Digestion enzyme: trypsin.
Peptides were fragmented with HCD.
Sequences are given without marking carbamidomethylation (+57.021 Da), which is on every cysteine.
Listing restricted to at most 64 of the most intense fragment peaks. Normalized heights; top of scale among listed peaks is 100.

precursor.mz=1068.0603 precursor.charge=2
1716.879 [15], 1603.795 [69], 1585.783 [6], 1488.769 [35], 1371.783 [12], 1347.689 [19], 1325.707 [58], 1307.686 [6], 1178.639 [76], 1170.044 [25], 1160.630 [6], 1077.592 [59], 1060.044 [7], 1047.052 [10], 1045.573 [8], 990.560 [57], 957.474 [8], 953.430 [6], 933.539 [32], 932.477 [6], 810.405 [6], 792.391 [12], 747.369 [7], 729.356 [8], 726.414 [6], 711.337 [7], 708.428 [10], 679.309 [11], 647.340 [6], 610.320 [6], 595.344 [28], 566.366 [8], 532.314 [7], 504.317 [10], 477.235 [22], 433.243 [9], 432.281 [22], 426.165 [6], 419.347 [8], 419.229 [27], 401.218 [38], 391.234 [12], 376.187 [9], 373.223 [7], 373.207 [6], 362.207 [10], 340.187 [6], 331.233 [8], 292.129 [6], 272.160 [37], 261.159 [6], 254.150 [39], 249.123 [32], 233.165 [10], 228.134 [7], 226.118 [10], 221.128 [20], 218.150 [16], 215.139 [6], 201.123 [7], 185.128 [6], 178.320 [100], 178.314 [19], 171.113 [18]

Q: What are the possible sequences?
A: AVTFIDYFTSGPQLYTLAK
Probability correct: 99%
Close rivals: -

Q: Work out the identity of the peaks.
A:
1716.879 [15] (y15), 1603.795 [69] (y14), 1585.783 [6] (y14-H2O), 1488.769 [35] (y13), 1371.783 [12] (?), 1347.689 [19] (?), 1325.707 [58] (y12), 1307.686 [6] (y12-H2O), 1178.639 [76] (y11), 1170.044 [25] (?), 1160.630 [6] (y11-H2O), 1077.592 [59] (y10), 1060.044 [7] (?), 1047.052 [10] (?), 1045.573 [8] (?), 990.560 [57] (y9), 957.474 [8] (b8), 953.430 [6] (?), 933.539 [32] (y8), 932.477 [6] (y16^2), 810.405 [6] (b7), 792.391 [12] (b7-H2O), 747.369 [7] (?), 729.356 [8] (?), 726.414 [6] (?), 711.337 [7] (?), 708.428 [10] (y6), 679.309 [11] (?), 647.340 [6] (b6), 610.320 [6] (?), 595.344 [28] (y5), 566.366 [8] (?), 532.314 [7] (b5), 504.317 [10] (a5), 477.235 [22] (int(TFID)), 433.243 [9] (?), 432.281 [22] (y4), 426.165 [6] (int(DYF)), 419.347 [8] (?), 419.229 [27] (b4), 401.218 [38] (b4-H2O), 391.234 [12] (a4), 376.187 [9] (int(FID)), 373.223 [7] (?), 373.207 [6] (?), 362.207 [10] (int(TFI)), 340.187 [6] (?), 331.233 [8] (y3), 292.129 [6] (?), 272.160 [37] (b3), 261.159 [6] (int(FI)), 254.150 [39] (b3-H2O), 249.123 [32] (int(TF)), 233.165 [10] (int(FI-CO)), 228.134 [7] (?), 226.118 [10] (int(PQ)), 221.128 [20] (int(TF-CO)), 218.150 [16] (y2), 215.139 [6] (int(TL)), 201.123 [7] (y2-NH3), 185.128 [6] (int(LA)), 178.320 [100] (?), 178.314 [19] (?), 171.113 [18] (b2)

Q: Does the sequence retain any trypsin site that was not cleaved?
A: No missed sites.

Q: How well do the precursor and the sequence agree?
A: Calc. m/z 1068.0566, error +3.5 ppm.

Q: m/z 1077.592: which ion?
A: m/z 1077.592 corresponds to y10, i.e. the last 10 residues (SGPQLYTLAK), charge 1+.